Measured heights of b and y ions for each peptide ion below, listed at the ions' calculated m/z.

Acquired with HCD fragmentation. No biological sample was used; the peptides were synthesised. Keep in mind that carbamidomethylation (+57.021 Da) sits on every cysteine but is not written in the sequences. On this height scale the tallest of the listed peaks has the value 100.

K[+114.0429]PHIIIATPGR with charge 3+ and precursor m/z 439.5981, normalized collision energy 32
165.100|16 <y(3)^2>
175.119|15 <y(1)>
215.624|3 <y(4)^2>
232.140|6 <y(2)>
239.132|2 <b(3)^2>
295.674|8 <b(4)^2>
329.193|77 <y(3)>
340.198|10 <b(2)>
352.216|12 <b(5)^2>
408.758|3 <b(6)^2>
430.241|37 <y(4)>
444.277|1 <b(7)^2>
477.257|42 <b(3)>
489.298|7 <y(9)^2>
501.278|100 <y(5)>
537.825|3 <y(10)^2>
590.341|51 <b(4)>
614.362|70 <y(6)>
703.425|32 <b(5)>
727.446|26 <y(7)>
816.509|5 <b(6)>
840.530|7 <y(8)>
887.546|5 <b(7)>
977.589|3 <y(9)>

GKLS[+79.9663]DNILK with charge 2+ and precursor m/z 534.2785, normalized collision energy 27
147.113|78 <y(1)>
186.124|100 <b(2)>
244.166|45 <y(4)^2>
260.197|45 <y(2)>
299.208|19 <b(3)>
373.281|6 <y(3)>
441.720|2 <y(7)^2>
461.226|3 <b(8)^2>
466.206|3 <b(4)>
487.324|30 <y(4)>
505.768|18 <y(8)^2>
581.233|15 <b(5)>
602.351|18 <y(5)>
695.276|14 <b(6)>
769.349|32 <y(6)>
808.360|39 <b(7)>
882.433|26 <y(7)>
921.444|23 <b(8)>

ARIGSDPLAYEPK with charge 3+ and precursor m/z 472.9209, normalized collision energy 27
147.113|4 <y(1)>
228.146|1 <b(2)>
244.166|53 <y(2)>
300.659|6 <b(6)^2>
304.158|2 <y(5)^2>
349.185|22 <b(7)^2>
373.208|4 <y(3)>
398.251|1 <b(4)>
405.727|4 <b(8)^2>
409.226|20 <y(7)^2>
441.246|4 <b(9)^2>
485.283|5 <b(5)>
536.271|26 <y(4)>
600.310|100 <b(6)>
607.309|90 <y(5)>
697.363|45 <b(7)>
720.393|16 <y(6)>
810.447|9 <b(8)>
817.445|6 <y(7)>
881.484|3 <b(9)>

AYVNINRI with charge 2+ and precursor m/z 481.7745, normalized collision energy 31
132.102|2 <y(1)>
235.108|47 <b(2)>
288.203|2 <y(2)>
334.176|4 <b(3)>
402.246|22 <y(3)>
448.219|2 <b(4)>
515.330|24 <y(4)>
629.373|100 <y(5)>
728.441|92 <y(6)>
891.505|3 <y(7)>

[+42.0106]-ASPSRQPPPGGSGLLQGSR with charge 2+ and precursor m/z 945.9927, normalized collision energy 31
175.119|21 <y(1)>
201.087|5 <b(2)>
319.172|6 <y(3)>
447.231|6 <y(4)>
541.273|49 <b(5)>
563.304|19 <y(12)^2>
611.831|32 <y(13)^2>
669.331|51 <b(6)>
766.384|9 <b(7)>
845.953|18 <y(17)^2>
889.469|5 <y(18)^2>
931.496|25 <y(10)>
1028.548|16 <y(11)>
1074.533|4 <b(11)>
1125.601|21 <y(12)>
1161.565|7 <b(12)>
1218.586|9 <b(13)>
1222.654|100 <y(13)>
1331.670|9 <b(14)>
1350.712|15 <y(14)>
1444.754|9 <b(15)>

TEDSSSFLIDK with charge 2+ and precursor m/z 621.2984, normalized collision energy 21
147.113|2 <y(1)>
231.098|100 <b(2)>
262.140|20 <y(2)>
346.124|20 <b(3)>
375.224|10 <y(3)>
433.157|8 <b(4)>
488.308|5 <y(4)>
570.775|5 <y(10)^2>
635.376|5 <y(5)>
722.408|10 <y(6)>
809.440|12 <y(7)>
867.373|2 <b(8)>
896.472|18 <y(8)>
980.457|2 <b(9)>
1011.499|95 <y(9)>

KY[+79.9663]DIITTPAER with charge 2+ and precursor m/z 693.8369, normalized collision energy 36
175.119|35 <y(1)>
304.162|3 <y(2)>
372.132|28 <b(2)>
375.199|2 <y(3)>
472.251|57 <y(4)>
487.159|39 <b(3)>
573.299|28 <y(5)>
600.243|27 <b(4)>
674.347|100 <y(6)>
713.327|11 <b(5)>
787.431|92 <y(7)>
814.375|2 <b(6)>
900.515|40 <y(8)>
915.422|4 <b(7)>
1015.542|50 <y(9)>
1258.572|29 <y(10)>

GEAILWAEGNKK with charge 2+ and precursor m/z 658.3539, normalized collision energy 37
147.113|8 <y(1)>
187.071|68 <b(2)>
258.108|100 <b(3)>
275.208|9 <y(2)>
371.193|23 <b(4)>
389.251|5 <y(3)>
416.719|2 <y(7)^2>
446.272|24 <y(4)>
473.261|3 <y(8)^2>
484.277|2 <b(5)>
575.315|17 <y(5)>
646.352|38 <y(6)>
832.431|48 <y(7)>
945.515|37 <y(8)>
1058.599|5 <y(9)>
1129.636|3 <y(10)>

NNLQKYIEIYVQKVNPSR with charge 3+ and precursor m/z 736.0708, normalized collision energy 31
175.119|15 <y(1)>
350.709|8 <y(6)^2>
359.204|22 <y(3)>
414.738|8 <y(7)^2>
464.272|15 <y(8)^2>
473.247|38 <y(4)>
502.264|4 <b(8)^2>
545.804|19 <y(9)^2>
572.315|57 <y(5)>
598.331|9 <b(5)>
602.346|26 <y(10)^2>
666.867|32 <y(11)^2>
700.410|45 <y(6)>
723.409|43 <y(12)^2>
804.941|100 <y(13)^2>
828.469|64 <y(7)>
868.988|4 <y(14)^2>
924.504|8 <b(15)^2>
927.537|43 <y(8)>
1003.521|15 <b(8)>
1090.600|31 <y(9)>
1116.605|7 <b(9)>
1203.684|9 <y(10)>
1332.727|8 <y(11)>

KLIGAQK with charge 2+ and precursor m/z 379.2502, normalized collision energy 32
147.113|47 <y(1)>
242.186|16 <b(2)>
275.171|18 <y(2)>
346.208|16 <y(3)>
355.270|11 <b(3)>
403.230|58 <y(4)>
483.329|13 <b(5)>
516.314|100 <y(5)>
629.398|58 <y(6)>

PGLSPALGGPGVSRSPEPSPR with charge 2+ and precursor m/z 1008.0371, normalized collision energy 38
155.081|19 <b(2)>
175.119|17 <y(1)>
268.166|12 <b(3)>
272.172|13 <y(2)>
355.198|20 <b(4)>
456.257|100 <y(4)>
523.287|7 <b(6)>
636.372|3 <b(7)>
661.844|3 <y(13)^2>
682.352|13 <y(6)>
769.384|13 <y(7)>
830.942|15 <y(17)^2>
874.458|7 <y(18)^2>
959.511|9 <y(20)^2>
1246.690|4 <b(14)>
1379.703|3 <y(14)>
1559.818|24 <b(17)>

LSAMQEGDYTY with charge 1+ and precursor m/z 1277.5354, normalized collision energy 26
201.123|2 <b(2)>
272.160|13 <b(3)>
283.129|5 <y(2)>
403.201|14 <b(4)>
531.260|38 <b(5)>
618.241|4 <y(5)>
660.302|61 <b(6)>
717.324|17 <b(7)>
747.283|40 <y(6)>
832.351|100 <b(8)>
875.342|44 <y(7)>
995.414|82 <b(9)>
1006.382|23 <y(8)>
1077.419|11 <y(9)>
1096.462|50 <b(10)>

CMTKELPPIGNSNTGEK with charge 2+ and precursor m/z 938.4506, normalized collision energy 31
147.113|1 <y(1)>
292.078|11 <b(2)>
333.177|2 <y(3)>
393.126|13 <b(3)>
434.225|1 <y(4)>
521.221|5 <b(4)>
557.280|3 <y(11)^2>
635.299|5 <y(6)>
650.264|23 <b(5)>
749.342|2 <y(7)>
763.348|34 <b(6)>
806.364|10 <y(8)>
860.400|2 <b(7)>
1016.501|15 <y(10)>
1070.537|2 <b(9)>
1113.553|100 <y(11)>
1226.638|10 <y(12)>
1355.680|3 <y(13)>

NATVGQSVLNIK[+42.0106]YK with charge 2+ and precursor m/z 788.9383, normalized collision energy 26
147.113|5 <y(1)>
186.087|20 <b(2)>
287.135|18 <b(3)>
310.176|12 <y(2)>
386.203|8 <b(4)>
443.225|4 <b(5)>
480.282|23 <y(3)>
567.830|1 <y(9)^2>
571.283|4 <b(6)>
593.366|8 <y(4)>
596.340|4 <y(10)^2>
645.874|6 <y(11)^2>
658.315|3 <b(7)>
696.398|10 <y(12)^2>
707.409|21 <y(5)>
731.917|2 <y(13)^2>
757.384|3 <b(8)>
820.493|33 <y(6)>
870.468|2 <b(9)>
919.561|17 <y(7)>
984.511|2 <b(10)>
1006.593|45 <y(8)>
1097.595|4 <b(11)>
1134.652|16 <y(9)>
1191.673|100 <y(10)>
1267.700|2 <b(12)>
1290.742|33 <y(11)>
1391.789|9 <y(12)>